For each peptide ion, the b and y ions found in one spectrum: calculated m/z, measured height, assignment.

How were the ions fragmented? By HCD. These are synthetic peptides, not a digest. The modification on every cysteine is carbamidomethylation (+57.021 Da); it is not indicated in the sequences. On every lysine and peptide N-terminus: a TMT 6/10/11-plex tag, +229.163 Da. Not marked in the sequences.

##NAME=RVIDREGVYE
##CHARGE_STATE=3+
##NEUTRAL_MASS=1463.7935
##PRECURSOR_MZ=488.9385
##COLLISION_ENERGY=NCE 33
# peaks
1079.54 / 5 [y9]
980.47 / 11 [y8]
867.38 / 5 [y7]
752.36 / 32 [y6]
713.45 / 8 [b4]
659.38 / 41 [b9(2+)]
577.85 / 76 [b8(2+)]
528.31 / 19 [b7(2+)]
499.80 / 8 [b6(2+)]
435.28 / 14 [b5(2+)]
357.23 / 81 [b4(2+)]
311.12 / 95 [y2]
299.72 / 8 [b3(2+)]
243.17 / 5 [b2(2+)]
193.64 / 22 [b1(2+)]
148.06 / 100 [y1]
$$$$

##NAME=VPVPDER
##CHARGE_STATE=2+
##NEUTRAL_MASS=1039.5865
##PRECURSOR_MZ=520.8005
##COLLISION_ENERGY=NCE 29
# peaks
866.48 / 5 [b6]
737.44 / 68 [b5]
712.36 / 37 [y6]
525.36 / 12 [b3]
516.24 / 2 [y4]
329.24 / 42 [b1]
304.16 / 100 [y2]
175.12 / 11 [y1]
$$$$

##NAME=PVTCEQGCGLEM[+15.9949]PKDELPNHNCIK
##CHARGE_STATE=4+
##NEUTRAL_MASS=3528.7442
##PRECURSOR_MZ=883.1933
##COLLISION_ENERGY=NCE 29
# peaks
1460.67 / 20 [b11]
1331.63 / 13 [b10]
1315.64 / 7 [b19(2+)]
1224.67 / 7 [y8]
1218.54 / 27 [b9]
1210.09 / 13 [b17(2+)]
1161.52 / 20 [b8]
1153.55 / 20 [b16(2+)]
1111.59 / 33 [y7]
1089.03 / 7 [b15(2+)]
1014.54 / 20 [y6]
1001.49 / 13 [b7]
962.03 / 20 [y12(2+)]
944.47 / 27 [b6]
900.49 / 27 [y5]
816.41 / 40 [b5]
763.43 / 100 [y4]
687.37 / 27 [b4]
677.36 / 13 [y9(2+)]
649.39 / 80 [y3]
641.69 / 7 [y12(3+)]
612.84 / 20 [y8(2+)]
556.30 / 53 [y7(2+)]
527.34 / 27 [b3]
489.36 / 47 [y2]
450.75 / 40 [y5(2+)]
426.29 / 33 [b2]
376.28 / 93 [y1]
$$$$

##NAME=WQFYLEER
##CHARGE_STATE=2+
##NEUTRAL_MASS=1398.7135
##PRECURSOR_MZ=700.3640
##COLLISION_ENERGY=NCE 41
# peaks
1096.57 / 6 [b6]
984.48 / 14 [y7]
856.42 / 14 [y6]
854.44 / 48 [b4]
709.35 / 11 [y5]
691.38 / 73 [b3]
546.29 / 9 [y4]
544.31 / 84 [b2]
433.20 / 7 [y3]
416.25 / 41 [b1]
304.16 / 83 [y2]
175.12 / 100 [y1]
$$$$

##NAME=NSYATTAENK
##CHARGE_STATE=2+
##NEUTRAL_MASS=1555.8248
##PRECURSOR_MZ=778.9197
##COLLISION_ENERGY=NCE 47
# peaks
963.53 / 6 [y7]
938.48 / 4 [b7]
892.49 / 9 [y6]
867.44 / 10 [b6]
791.45 / 12 [y5]
766.39 / 21 [b5]
690.40 / 17 [y4]
665.35 / 35 [b4]
619.36 / 16 [y3]
594.31 / 66 [b3]
490.32 / 41 [y2]
431.25 / 100 [b2]
376.28 / 42 [y1]
344.21 / 81 [b1]
$$$$

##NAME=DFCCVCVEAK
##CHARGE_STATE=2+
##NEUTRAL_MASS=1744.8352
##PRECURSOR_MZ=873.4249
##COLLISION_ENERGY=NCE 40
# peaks
1401.65 / 1 [y9]
1370.57 / 2 [b9]
1299.54 / 5 [b8]
1254.58 / 3 [y8]
1170.49 / 6 [b7]
1094.55 / 3 [y7]
1071.43 / 21 [b6]
934.52 / 5 [y6]
911.40 / 20 [b5]
835.45 / 22 [y5]
812.33 / 45 [b4]
675.42 / 15 [y4]
652.30 / 33 [b3]
576.36 / 27 [y3]
492.27 / 32 [b2]
447.31 / 49 [y2]
376.28 / 44 [y1]
345.20 / 100 [b1]
$$$$

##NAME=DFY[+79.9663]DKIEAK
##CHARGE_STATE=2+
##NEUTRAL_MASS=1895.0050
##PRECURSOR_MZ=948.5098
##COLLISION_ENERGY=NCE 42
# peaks
1551.82 / 5 [y8]
1449.71 / 9 [b7]
1320.66 / 6 [b6]
1207.58 / 12 [b5]
1161.72 / 5 [y6]
1046.70 / 24 [y5]
850.32 / 60 [b4]
776.41 / 14 [y8(2+)]
735.30 / 11 [b3]
725.36 / 7 [b7(2+)]
689.44 / 30 [y4]
581.37 / 6 [y6(2+)]
576.36 / 45 [y3]
523.85 / 43 [y5(2+)]
492.27 / 28 [b2]
447.31 / 74 [y2]
376.28 / 62 [y1]
345.20 / 100 [b1]
$$$$

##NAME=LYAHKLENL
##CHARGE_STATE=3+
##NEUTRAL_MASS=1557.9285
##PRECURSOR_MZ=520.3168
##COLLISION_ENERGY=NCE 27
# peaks
845.53 / 13 [y5]
714.41 / 8 [b4]
657.40 / 38 [b7(2+)]
592.88 / 37 [b6(2+)]
577.35 / 46 [b3]
536.34 / 100 [b5(2+)]
527.32 / 3 [y7(2+)]
506.32 / 28 [b2]
491.80 / 14 [y6(2+)]
488.27 / 10 [y4]
375.19 / 8 [y3]
357.71 / 44 [b4(2+)]
343.25 / 8 [b1]
246.14 / 37 [y2]
132.10 / 7 [y1]
$$$$

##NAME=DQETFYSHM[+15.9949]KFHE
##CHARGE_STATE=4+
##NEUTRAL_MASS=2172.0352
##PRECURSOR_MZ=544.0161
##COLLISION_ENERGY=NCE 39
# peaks
1013.48 / 1 [b6]
936.48 / 1 [y5]
850.41 / 7 [b5]
789.45 / 10 [y4]
786.38 / 1 [y10(2+)]
735.86 / 2 [y9(2+)]
703.35 / 29 [b4]
662.32 / 9 [y8(2+)]
630.32 / 21 [b11(3+)]
610.29 / 1 [y12(3+)]
602.30 / 72 [b3]
581.29 / 8 [b10(3+)]
580.79 / 13 [y7(2+)]
537.27 / 10 [y6(2+)]
473.26 / 100 [b2]
468.74 / 4 [y5(2+)]
441.88 / 1 [y8(3+)]
432.19 / 9 [y3]
395.23 / 4 [y4(2+)]
387.53 / 1 [y7(3+)]
345.20 / 82 [b1]
285.12 / 43 [y2]
148.06 / 10 [y1]
$$$$

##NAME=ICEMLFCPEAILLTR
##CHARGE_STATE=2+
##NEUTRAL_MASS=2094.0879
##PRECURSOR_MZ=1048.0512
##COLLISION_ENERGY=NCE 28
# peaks
1920.98 / 2 [b14]
1752.85 / 25 [y14]
1706.85 / 4 [b12]
1592.82 / 9 [y13]
1480.68 / 5 [b10]
1463.77 / 22 [y12]
1409.65 / 11 [b9]
1332.73 / 26 [y11]
1219.65 / 43 [y10]
1183.55 / 58 [b7]
1072.58 / 50 [y9]
1023.52 / 61 [b6]
912.55 / 63 [y8]
876.45 / 66 [b5]
815.50 / 2 [y7]
763.37 / 49 [b4]
686.46 / 44 [y6]
632.33 / 60 [b3]
615.42 / 5 [y5]
503.28 / 30 [b2]
502.33 / 20 [y4]
389.25 / 13 [y3]
343.25 / 100 [b1]
276.17 / 14 [y2]
175.12 / 37 [y1]
$$$$

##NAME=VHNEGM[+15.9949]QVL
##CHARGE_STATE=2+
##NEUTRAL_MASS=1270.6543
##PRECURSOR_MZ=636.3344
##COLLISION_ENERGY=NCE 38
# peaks
1041.50 / 3 [b7]
913.44 / 15 [b6]
766.40 / 17 [b5]
709.38 / 17 [b4]
580.34 / 15 [b3]
570.79 / 2 [b8(2+)]
521.25 / 45 [b7(2+)]
466.30 / 22 [b2]
457.22 / 100 [b6(2+)]
383.71 / 91 [b5(2+)]
355.20 / 18 [b4(2+)]
329.24 / 11 [b1]
231.17 / 5 [y2]
132.10 / 5 [y1]
$$$$

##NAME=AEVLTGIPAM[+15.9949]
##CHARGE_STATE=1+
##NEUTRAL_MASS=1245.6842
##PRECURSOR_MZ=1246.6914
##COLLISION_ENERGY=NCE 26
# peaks
1081.65 / 4 [b9]
1010.61 / 1 [b8]
913.56 / 100 [b7]
800.47 / 28 [b6]
743.45 / 10 [b5]
642.40 / 9 [b4]
529.32 / 5 [b3]
430.25 / 2 [b2]
334.14 / 5 [y3]
$$$$